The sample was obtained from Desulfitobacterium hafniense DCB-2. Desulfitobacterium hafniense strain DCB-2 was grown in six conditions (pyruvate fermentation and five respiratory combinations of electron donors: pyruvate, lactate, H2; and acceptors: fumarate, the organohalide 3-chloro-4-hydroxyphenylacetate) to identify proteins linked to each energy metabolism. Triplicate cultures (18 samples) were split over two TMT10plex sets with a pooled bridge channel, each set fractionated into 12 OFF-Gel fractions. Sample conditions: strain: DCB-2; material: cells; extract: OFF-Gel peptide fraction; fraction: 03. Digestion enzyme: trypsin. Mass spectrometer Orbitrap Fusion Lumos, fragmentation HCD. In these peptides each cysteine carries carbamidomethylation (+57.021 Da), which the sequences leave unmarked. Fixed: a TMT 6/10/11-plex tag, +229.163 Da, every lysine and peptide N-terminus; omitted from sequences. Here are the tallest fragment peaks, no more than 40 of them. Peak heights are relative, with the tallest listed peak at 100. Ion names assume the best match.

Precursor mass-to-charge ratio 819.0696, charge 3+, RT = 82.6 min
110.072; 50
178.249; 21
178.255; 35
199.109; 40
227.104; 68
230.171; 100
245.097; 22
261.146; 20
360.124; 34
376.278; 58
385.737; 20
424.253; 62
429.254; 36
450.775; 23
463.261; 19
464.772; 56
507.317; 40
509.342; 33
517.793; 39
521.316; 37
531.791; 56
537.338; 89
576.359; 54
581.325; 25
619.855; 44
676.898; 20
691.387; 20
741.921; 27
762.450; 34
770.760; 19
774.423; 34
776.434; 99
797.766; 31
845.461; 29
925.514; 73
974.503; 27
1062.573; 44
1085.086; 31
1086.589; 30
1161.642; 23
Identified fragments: 261.146 -> y(2) +LE | 424.253 -> b(2) +GH | 537.338 -> b(3) +I | 762.450 -> b(6) +PGA | 925.514 -> b(7) +Y | 463.261 -> b(7)^2 | 1062.573 -> b(8) +H | 531.791 -> b(8)^2 | 1161.642 -> b(9) +V | 581.325 -> b(9)^2 | 509.342 -> a(3) | 360.124 -> PM(+15.99)D internal | 110.072 -> Imm-H | 230.171 -> tag ion
Proposed sequence: GHIPGAYHVPSYPM(+15.99)DTPELE
Confidence: 65%
Alternatives: GHIPGAYHVP(+15.99)SYPMDTPELE [10%]; GHIPGAYHVPSYP(+15.99)MDTPELE [10%]; GHIPGAYHVPSYPMDTP(+15.99)ELE [10%]
Same sequence; the site is what is uncertain.
Protein: Rhodanese domain protein (Dhaf_3866, B8FS94) | Protein positions: 77-96 | Precursor neutral mass: 2454.187 Da